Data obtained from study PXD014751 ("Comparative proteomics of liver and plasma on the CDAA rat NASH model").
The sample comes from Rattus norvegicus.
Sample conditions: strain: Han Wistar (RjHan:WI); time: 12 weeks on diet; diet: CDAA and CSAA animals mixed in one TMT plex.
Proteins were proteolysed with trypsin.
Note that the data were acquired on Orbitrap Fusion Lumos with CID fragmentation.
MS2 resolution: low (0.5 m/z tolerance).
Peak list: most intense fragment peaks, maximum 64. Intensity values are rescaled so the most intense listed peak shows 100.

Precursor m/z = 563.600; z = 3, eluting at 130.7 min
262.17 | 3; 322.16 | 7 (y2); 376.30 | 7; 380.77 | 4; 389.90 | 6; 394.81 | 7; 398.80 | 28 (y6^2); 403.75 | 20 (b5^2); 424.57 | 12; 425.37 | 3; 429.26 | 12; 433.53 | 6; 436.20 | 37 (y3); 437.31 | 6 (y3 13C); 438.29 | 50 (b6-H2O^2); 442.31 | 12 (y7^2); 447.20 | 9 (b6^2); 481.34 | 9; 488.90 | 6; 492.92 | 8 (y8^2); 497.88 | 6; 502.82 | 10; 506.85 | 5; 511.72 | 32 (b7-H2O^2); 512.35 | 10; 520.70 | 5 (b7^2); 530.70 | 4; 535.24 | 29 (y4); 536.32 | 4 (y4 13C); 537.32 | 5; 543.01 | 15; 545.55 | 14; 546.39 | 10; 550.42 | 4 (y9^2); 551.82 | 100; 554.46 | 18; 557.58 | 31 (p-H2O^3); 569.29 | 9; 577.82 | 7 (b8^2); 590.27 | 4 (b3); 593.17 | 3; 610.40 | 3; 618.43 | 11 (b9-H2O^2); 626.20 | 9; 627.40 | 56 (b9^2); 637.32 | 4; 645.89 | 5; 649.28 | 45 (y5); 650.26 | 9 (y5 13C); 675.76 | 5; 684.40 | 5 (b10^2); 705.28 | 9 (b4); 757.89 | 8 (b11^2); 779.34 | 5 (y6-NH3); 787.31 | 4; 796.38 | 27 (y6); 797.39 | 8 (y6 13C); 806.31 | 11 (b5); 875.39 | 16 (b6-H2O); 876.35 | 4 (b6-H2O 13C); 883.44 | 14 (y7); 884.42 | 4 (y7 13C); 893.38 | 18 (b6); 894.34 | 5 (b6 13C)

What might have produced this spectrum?
(tmt)-EAC(cam)DTSFNVNFR (prob. 99%)